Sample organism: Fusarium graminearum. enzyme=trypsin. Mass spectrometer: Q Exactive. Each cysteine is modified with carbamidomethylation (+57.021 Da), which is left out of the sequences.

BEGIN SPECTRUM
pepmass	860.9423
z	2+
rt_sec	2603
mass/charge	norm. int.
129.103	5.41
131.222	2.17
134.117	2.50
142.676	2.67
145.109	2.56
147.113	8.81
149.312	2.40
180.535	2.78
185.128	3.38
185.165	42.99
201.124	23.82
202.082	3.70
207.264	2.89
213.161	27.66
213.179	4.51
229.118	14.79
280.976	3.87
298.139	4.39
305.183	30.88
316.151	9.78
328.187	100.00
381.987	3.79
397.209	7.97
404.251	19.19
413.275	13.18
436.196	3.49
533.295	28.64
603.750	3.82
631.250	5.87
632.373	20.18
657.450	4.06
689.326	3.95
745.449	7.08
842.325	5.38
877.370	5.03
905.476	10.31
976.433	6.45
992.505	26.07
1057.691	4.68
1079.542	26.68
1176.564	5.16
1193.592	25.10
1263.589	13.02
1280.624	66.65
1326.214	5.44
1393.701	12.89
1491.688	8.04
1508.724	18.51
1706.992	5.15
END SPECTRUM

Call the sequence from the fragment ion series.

Precursor: m/z 860.9423; charge: 2+; neutral mass: 1719.870 Da.

y-ion ladder, read starting at the C-terminus, from H2O plus a proton (19.018):
y1 147.113: +128.095 = K
y3 305.183: +158.070 = a gap consistent with A + S, or G + T
y4 404.251: +99.068 = V
y5 533.295: +129.044 = E
y7 745.449: +212.154 = a gap consistent with L/I + V
y8 905.476: +160.027 = C(+57.02)
y9 992.505: +87.029 = S
y10 1079.542: +87.037 = S
y11 1193.592: +114.050 = N
y12 1280.624: +87.032 = S
y13 1393.701: +113.077 = L/I
y14 1508.724: +115.023 = D
From the last y ion up to MH+: 212.15 = a gap consistent with L/I + V

b ions in order from the N-terminus, measured from a proton (1.007):
b2 213.161: +212.154 = a gap consistent with L/I + V
b3 328.187: +115.026 = D
b ion 976.433: +648.246 = an unread stretch

So far the sequence reads [gap 212.154]DLSNSSC[gap 212.154]EV[gap 158.070]K, with masses in place of the unread parts. L stands for leucine or isoleucine, which have the same mass.

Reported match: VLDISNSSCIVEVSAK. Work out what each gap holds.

212.154: VL, 212.152 by calculation
212.154: IV, 212.152 by calculation
158.070: SA, 158.069 by calculation
The peptide's calculated mass is 1719.871 Da.

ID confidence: near certain
Interpreted peaks: 328.187 is b3; 1280.624 is y12; 185.165 is a2; 305.183 is y3; 533.295 is y5; 213.161 is b2; 1079.542 is y10; 992.505 is y9; 1193.592 is y11; 201.124 is y2-NH3; 404.251 is y4; 1508.724 is y14; 229.118 is internal-LD; 1263.589 is y12-NH3; 1393.701 is y13; 905.476 is y8; 316.151 is internal-DIS; 147.113 is y1; 1491.688 is y14-NH3; 745.449 is y7; 976.433 is b9; 129.103 is y1-H2O; 1176.564 is y11-NH3; 298.139 is internal-DIS-H2O; 202.082 is internal-SN